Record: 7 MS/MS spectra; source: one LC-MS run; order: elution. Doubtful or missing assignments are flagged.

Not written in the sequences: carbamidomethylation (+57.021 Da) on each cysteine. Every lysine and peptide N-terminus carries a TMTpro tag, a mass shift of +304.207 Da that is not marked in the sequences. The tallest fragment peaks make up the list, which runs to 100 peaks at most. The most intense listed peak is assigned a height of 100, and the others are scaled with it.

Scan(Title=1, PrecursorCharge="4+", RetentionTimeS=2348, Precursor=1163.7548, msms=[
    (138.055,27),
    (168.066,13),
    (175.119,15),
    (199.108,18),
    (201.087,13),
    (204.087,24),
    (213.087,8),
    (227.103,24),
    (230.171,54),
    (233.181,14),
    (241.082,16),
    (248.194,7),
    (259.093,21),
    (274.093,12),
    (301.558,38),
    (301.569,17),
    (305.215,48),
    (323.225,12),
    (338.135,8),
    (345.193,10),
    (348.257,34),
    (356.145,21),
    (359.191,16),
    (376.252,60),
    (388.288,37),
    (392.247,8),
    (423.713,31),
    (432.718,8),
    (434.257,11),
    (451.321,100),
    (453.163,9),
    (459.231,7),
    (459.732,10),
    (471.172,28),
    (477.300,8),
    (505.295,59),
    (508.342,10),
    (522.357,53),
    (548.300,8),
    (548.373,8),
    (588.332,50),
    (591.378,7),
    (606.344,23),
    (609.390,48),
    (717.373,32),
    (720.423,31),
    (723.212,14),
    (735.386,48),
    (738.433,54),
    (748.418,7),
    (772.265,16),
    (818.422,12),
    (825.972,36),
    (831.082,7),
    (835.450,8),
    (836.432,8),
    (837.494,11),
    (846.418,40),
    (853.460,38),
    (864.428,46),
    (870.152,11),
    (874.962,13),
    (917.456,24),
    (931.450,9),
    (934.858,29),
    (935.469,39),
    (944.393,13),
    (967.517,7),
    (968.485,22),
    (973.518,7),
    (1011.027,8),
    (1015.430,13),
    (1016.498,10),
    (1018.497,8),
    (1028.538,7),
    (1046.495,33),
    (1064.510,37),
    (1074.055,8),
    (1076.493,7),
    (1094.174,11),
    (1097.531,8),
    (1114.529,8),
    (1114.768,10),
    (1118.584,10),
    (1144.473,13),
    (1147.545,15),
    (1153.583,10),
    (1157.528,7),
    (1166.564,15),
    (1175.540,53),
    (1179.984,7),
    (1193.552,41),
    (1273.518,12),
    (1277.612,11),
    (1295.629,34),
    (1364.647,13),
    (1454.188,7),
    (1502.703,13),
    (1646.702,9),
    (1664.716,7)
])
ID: AET[+79.9663]EEAEEPEEDGEDNASGSASKHS[+79.9663]PTEDDESAK selected as M+2
Estimated probability: 85%
Elemental formula: C164[13C]21H290N42[15N]6O86P2
Backbone bonds with an ion: 15 of 33
Taxon: Mus musculus
Precursor neutral mass: 4650.990 Da (M+2 peak)
Order taken from the database: T3-E5, P9-S22, K23-S25, P26-T27
Fragment matches: 199.108: int(PT); 201.087: int(EA); 227.103: int(EP); 241.082: int(EE-18); 259.093: int(EE); 305.215: intact tag; 338.135: int(EEP-18); 348.257: a1; 356.145: int(EEP); 376.252: b1; 451.321: y1; 471.172: int(PEED); 477.300: a2; 505.295: b2; 522.357: y2; 588.332: b3-98; 591.378: y3-18; 609.390: y3; 717.373: b4-98; 720.423: y4-18; 738.433: y4; 835.450: y5-18; 836.432: y5-17; 846.418: b5-98; 853.460: y5; 917.456: b6-98; 944.393: b5; 967.517: y12-98^2+; 968.485: y6; 1011.027: y13-98^2+; 1015.430: b6; 1016.498: y12^2+; 1046.495: b7-98; 1097.531: y7; 1144.473: b7; 1175.540: b8-98; 1273.518: b8; 1277.612: y9-18; 1295.629: y9; 1364.647: y10-98

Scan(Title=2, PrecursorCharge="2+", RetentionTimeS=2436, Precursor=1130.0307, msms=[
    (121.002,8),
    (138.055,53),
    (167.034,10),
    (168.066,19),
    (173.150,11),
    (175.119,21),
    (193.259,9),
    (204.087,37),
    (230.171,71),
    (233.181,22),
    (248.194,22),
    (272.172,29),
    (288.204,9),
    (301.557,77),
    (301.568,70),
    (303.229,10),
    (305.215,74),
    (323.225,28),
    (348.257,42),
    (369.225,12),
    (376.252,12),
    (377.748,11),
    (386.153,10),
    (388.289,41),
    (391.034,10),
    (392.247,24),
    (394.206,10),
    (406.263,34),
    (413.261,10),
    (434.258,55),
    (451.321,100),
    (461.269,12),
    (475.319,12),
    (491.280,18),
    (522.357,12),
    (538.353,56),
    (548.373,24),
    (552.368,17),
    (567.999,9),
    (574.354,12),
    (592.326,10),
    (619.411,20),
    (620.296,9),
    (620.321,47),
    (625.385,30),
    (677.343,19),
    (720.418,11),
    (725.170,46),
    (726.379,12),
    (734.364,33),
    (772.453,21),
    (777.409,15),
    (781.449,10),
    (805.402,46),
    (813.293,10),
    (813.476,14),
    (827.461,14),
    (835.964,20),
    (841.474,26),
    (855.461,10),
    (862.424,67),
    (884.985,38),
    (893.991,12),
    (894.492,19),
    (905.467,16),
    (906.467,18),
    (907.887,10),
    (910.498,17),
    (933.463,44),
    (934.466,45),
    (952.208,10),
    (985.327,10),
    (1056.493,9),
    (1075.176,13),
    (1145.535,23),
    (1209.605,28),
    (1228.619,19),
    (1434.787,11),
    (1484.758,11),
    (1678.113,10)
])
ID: EGEGGAGAPDSSS[+79.9663]FSSK selected as M+1
Estimated probability: 80%
Other possibilities: EGEGGAGAPDS[+79.9663]SSFSSK selected as M+1 - 10%; EGEGGAGAPDSS[+79.9663]SFSSK selected as M+1 - 10%
The site of the modification is ambiguous.
Taxon: Mus musculus
Precursor neutral mass: 2258.047 Da (M+1 peak)
Fragment matches for the first candidate: 305.215: intact tag; 406.263: a1; 434.258: b1; 451.321: y1; 491.280: b2; 538.353: y2; 592.326: a3; 620.321: b3; 625.385: y3; 677.343: b4; 734.364: b5; 772.453: y4; 777.409: a6; 805.402: b6; 841.474: y5-98; 862.424: b7; 905.467: a8; 906.467: a8 iso1; 933.463: b8; 934.466: b8 iso1; 1145.535: b10

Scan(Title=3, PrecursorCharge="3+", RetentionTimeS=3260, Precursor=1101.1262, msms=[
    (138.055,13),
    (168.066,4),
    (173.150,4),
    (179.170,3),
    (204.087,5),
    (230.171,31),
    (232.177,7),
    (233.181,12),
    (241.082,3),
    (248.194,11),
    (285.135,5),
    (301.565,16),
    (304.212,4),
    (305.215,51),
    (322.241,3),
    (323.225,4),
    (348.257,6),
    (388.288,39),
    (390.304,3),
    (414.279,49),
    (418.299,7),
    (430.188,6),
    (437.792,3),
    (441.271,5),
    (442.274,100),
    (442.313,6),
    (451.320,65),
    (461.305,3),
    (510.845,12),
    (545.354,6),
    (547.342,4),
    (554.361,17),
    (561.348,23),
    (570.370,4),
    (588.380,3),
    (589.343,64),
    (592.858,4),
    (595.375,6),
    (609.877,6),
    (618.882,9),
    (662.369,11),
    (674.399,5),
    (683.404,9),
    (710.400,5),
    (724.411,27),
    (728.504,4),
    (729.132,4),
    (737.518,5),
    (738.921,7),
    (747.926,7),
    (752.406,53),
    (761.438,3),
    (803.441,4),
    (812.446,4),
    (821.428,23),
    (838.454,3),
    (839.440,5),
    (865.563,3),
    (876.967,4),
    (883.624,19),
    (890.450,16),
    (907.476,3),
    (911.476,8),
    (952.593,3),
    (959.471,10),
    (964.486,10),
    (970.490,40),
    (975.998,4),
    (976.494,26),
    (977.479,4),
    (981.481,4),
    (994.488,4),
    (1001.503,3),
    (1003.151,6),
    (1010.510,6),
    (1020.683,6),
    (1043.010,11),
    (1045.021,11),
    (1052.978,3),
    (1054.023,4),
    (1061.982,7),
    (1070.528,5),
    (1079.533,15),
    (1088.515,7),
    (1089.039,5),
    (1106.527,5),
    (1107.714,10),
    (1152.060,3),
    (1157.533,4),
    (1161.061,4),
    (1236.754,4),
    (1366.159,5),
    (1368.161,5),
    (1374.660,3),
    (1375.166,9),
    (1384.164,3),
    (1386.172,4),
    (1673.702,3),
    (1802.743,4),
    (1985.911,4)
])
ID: HFYS[+79.9663]S[+79.9663]S[+79.9663]ES[+79.9663]EEEEESHKK
Estimated probability: 90%
Elemental formula: C111[13C]21H204N26[15N]6O57P4
Backbone bonds with an ion: 12 of 16
Taxon: Mus musculus
Precursor neutral mass: 3300.357 Da
Order taken from the database: S4-S8
Fragment matches: 305.215: intact tag; 414.279: a1; 442.274: b1; 442.313: y2^2+; 451.320: y1; 510.845: y3^2+; 545.354: y4-18^2+; 554.361: y4^2+; 561.348: a2; 570.370: int(HK); 589.343: b2; 609.877: y5-18^2+; 618.882: y5^2+; 674.399: y6-18^2+; 683.404: y6^2+; 724.411: a3; 738.921: y7-18^2+; 747.926: y7^2+; 752.406: b3; 803.441: y8-18^2+; 812.446: y8^2+; 821.428: b4-98; 876.967: y9^2+; 883.624: y2; 911.476: y10-98^2+; 975.998: y11-98^2+; 1020.683: y3; 1107.714: y4; 1236.754: y5

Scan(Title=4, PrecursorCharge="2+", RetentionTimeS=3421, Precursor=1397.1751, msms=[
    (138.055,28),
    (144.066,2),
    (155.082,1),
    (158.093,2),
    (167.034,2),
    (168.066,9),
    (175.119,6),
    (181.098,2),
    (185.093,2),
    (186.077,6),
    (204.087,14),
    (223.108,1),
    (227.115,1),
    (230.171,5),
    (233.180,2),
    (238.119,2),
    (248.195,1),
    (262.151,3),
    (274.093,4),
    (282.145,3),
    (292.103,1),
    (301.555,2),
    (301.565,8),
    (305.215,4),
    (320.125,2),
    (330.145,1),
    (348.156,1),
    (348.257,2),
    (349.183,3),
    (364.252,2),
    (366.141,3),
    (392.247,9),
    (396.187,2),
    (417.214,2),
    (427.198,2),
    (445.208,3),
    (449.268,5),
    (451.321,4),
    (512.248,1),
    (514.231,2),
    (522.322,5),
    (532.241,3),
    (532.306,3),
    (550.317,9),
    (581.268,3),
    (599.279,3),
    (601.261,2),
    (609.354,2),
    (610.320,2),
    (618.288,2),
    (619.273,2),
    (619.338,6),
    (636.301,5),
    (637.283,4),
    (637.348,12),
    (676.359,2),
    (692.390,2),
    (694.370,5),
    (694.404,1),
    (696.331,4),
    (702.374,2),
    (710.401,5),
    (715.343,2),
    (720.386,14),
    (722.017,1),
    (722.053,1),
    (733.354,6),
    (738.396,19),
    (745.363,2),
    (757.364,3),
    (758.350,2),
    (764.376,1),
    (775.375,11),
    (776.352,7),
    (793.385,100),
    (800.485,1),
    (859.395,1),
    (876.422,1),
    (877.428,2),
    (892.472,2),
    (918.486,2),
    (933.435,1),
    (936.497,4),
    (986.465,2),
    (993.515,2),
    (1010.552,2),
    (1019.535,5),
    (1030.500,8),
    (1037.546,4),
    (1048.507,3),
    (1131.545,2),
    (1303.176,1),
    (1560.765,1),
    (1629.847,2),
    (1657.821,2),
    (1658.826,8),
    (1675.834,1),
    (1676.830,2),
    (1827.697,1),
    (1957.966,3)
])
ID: SGTSTPTTPGSTAITPGT[+79.9663]PPSYSSR selected as M+1
Estimated probability: 80%
Other possibilities: SGTSTPTTPGSTAIT[+79.9663]PGTPPSYSSR selected as M+1 - 15%
The site of the modification is ambiguous.
Taxon: Mus musculus
Precursor neutral mass: 2792.336 Da (M+1 peak)
Fragment matches for the first candidate: 155.082: int(PG); 158.093: y1-17; 175.119: y1; 185.093: int(PS); 262.151: y2; 282.145: int(PPS); 305.215: intact tag; 330.145: int(PSY-18); 348.156: int(PSY); 349.183: y3; 364.252: a1; 392.247: b1; 445.208: int(PPSY); 449.268: b2; 512.248: y4; 522.322: a3; 532.241: int(PPSYS); 532.306: b3-18; 550.317: b3; 581.268: y5-18; 599.279: y5; 609.354: a4; 619.273: int(PPSYSS); 619.338: b4-18; 637.348: b4; 696.331: y6; 710.401: a5; 720.386: b5-18; 738.396: b5; 775.375: y7-18; 776.352: y7-17; 793.385: y7; 876.422: y8-98; 877.428: y8-98 iso1; 918.486: b7-18; 933.435: y9-98; 936.497: b7; 1019.535: b8-18; 1030.500: y10-98; 1037.546: b8; 1131.545: y11-98; 1560.765: y16-98; 1657.821: y17-98; 1658.826: y17-98 iso1

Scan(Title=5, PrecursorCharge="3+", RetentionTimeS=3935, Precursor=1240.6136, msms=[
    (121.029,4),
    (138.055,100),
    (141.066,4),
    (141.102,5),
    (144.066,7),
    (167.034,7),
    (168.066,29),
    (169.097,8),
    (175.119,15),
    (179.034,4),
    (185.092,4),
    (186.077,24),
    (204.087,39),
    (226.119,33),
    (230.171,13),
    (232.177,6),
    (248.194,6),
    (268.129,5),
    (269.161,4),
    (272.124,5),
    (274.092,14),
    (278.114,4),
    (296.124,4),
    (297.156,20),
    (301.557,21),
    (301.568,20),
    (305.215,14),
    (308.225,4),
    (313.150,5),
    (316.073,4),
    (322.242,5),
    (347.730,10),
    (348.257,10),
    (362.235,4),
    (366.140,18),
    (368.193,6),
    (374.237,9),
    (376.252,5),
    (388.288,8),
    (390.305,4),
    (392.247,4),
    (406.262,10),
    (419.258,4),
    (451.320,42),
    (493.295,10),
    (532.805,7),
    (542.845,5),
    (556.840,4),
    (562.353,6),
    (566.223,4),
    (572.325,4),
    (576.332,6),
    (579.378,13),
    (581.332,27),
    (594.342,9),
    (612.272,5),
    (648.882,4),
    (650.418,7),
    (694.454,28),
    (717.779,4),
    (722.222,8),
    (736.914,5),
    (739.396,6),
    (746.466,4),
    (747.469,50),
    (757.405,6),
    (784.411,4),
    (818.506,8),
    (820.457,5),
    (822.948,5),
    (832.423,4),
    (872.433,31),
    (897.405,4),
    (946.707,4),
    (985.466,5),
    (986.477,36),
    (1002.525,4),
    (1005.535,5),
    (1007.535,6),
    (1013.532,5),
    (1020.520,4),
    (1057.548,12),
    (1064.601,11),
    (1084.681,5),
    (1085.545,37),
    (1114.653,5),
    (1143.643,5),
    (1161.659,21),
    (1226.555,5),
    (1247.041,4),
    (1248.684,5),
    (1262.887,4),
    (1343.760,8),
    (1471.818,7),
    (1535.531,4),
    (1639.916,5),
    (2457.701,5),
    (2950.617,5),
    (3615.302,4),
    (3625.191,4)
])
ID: TSTYDNVPTSPQSQGNPAGALS[+79.9663]PPASDSKR selected as M+1
Estimated probability: 99%
Elemental formula: C142[13C]14H251N40[15N]4O58P
Backbone bonds with an ion: 11 of 29
Taxon: Mus musculus
Precursor neutral mass: 3718.819 Da (M+1 peak)
Order taken from the database: P8-S22, P24-D27, S28-K29
Fragment matches: 175.119: y1; 226.119: int(PAG); 297.156: int(PAGA); 305.215: intact tag; 313.150: int(SPQ); 347.730: y3^2+; 406.262: b1; 493.295: b2; 532.805: y7^2+; 572.325: y8-18^2+; 576.332: b3-18; 581.332: y8^2+; 594.342: b3; 612.272: int(PQSQGN); 694.454: y3; 739.396: b4-18; 757.405: b4; 820.457: y14-98^2+; 872.433: b5; 986.477: b6; 1013.532: y18-98^2+; 1057.548: a7; 1064.601: y7; 1085.545: b7; 1143.643: y8-18; 1161.659: y8; 1343.760: y10-98; 1471.818: y12-98; 1639.916: y14-98

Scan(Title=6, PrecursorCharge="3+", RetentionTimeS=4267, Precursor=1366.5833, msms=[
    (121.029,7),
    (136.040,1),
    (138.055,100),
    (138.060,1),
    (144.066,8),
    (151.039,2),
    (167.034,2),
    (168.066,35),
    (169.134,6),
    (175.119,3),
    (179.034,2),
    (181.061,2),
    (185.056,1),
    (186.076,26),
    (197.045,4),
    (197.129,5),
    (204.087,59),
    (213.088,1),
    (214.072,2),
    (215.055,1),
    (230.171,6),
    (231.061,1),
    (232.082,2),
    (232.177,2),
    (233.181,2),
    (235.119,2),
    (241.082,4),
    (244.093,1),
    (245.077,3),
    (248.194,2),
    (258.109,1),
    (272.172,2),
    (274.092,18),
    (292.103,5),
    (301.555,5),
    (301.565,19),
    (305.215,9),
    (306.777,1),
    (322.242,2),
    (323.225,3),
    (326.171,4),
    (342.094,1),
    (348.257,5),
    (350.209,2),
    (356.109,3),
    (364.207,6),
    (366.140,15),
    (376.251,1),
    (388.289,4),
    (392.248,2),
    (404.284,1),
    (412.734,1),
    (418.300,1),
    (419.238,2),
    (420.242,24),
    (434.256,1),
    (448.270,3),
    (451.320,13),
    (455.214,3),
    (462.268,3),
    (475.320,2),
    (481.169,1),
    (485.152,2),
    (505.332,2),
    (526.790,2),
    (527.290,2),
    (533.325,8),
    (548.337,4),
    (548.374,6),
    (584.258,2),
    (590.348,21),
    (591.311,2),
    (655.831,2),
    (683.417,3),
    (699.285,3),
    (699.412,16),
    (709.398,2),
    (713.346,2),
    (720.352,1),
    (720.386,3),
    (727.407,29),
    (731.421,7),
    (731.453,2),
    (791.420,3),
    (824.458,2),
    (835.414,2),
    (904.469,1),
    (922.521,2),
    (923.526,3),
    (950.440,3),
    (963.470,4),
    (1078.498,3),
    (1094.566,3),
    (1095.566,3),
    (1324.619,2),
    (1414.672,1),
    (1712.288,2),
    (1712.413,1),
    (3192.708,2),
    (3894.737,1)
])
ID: DLGHPVEEEDESGDQ[+0.9840]EDDDDEIDDGDKDQDI
Estimated probability: 50%
Other possibilities: DLGHPVEEEDESGDQEDDDDEIDDGDKDQDI selected as M+1 - 40%
A deamidated peptide is hard to tell from a heavier isotope of the unmodified one.
Taxon: Mus musculus
Precursor neutral mass: 4096.728 Da
Fragment matches for the first candidate: 305.215: intact tag; 364.207: b4^2+; 392.248: a1; 412.734: b5^2+; 420.242: b1; 462.268: b6^2+; 505.332: a2; 526.790: b7^2+; 527.290: b7^2+ iso1; 533.325: b2; 590.348: b3; 591.311: b8^2+; 655.831: b9^2+; 699.412: a4; 709.398: b4-18; 713.346: b10^2+; 727.407: b4; 824.458: b5; 922.521: y5; 923.526: b6; 1094.566: y7; 1095.566: y7 iso1; 1324.619: y9

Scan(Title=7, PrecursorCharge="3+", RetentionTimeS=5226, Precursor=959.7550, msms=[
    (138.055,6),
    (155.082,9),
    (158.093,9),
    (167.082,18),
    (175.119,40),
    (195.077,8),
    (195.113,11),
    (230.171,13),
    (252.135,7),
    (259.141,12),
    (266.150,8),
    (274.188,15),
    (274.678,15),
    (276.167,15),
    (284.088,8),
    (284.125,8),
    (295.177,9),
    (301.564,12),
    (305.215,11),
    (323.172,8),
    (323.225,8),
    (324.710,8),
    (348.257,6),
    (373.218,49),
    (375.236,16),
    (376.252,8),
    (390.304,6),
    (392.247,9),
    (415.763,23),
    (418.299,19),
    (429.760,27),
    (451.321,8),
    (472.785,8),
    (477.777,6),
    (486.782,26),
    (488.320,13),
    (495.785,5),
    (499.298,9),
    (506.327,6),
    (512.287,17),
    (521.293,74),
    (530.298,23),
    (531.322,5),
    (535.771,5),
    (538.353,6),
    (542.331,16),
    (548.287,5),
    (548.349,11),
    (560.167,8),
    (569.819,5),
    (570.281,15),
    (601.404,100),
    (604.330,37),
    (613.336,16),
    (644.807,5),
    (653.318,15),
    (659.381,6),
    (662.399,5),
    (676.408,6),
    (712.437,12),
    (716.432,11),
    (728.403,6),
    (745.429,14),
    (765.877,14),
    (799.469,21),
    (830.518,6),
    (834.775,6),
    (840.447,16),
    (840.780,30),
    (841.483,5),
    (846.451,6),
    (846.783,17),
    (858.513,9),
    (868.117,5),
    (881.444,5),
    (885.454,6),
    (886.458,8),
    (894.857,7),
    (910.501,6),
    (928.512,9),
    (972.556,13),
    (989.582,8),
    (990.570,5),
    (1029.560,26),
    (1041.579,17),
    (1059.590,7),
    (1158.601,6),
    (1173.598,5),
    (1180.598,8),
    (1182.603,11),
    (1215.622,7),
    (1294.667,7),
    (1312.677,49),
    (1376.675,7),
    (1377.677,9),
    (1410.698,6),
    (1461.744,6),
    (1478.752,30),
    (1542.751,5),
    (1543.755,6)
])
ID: SRQS[+79.9663]LNS[+79.9663]PS[+79.9663]PGETEM[+15.9949]DLLVTR
Estimated probability: 90%
Elemental formula: C103[13C]7H189N30[15N]2O49P3S
Backbone bonds with an ion: 11 of 20
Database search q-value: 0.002
Precursor neutral mass: 2876.243 Da
Order taken from the database: S4-N6, S7-S9, P10-M15
Fragment matches: 158.093: y1-17; 175.119: y1; 259.141: y2-17; 274.678: b2^2+; 276.167: y2; 284.125: int(PGE); 305.215: intact tag; 373.218: b4-98^2+; 375.236: y3; 392.247: b1; 429.760: b5-98^2+; 486.782: b6-98^2+; 488.320: y4; 531.322: b2-17; 535.771: b6^2+; 548.349: b2; 570.281: b7-98^2+; 601.404: y5; 659.381: b3-17; 676.408: b3; 716.432: y6; 745.429: b4-98; 799.469: y7-64; 858.513: b5-98; 928.512: y8-64; 972.556: b6-98; 1029.560: y9-64; 1158.601: y10-64; 1215.622: y11-64; 1312.677: y12-64; 1376.675: y12; 1377.677: y12 iso1; 1542.751: y14-98; 1543.755: y14-98 iso1

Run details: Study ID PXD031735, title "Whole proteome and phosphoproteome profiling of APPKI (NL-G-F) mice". Species: Mus musculus. Brains lysed, digested, labeled with 16 TMT tags and pooled; basic pH RP fractionation, 95% phosphopeptide enrichment and 5% whole proteome; nano-LC 2.5 h (proteome) or 4 h (phospho) gradient on Q Exactive HF. Conditions of this sample: material: brain. Digestion was done with trypsin. Acquisition details: instrument Q Exactive HF, fragmentation HCD.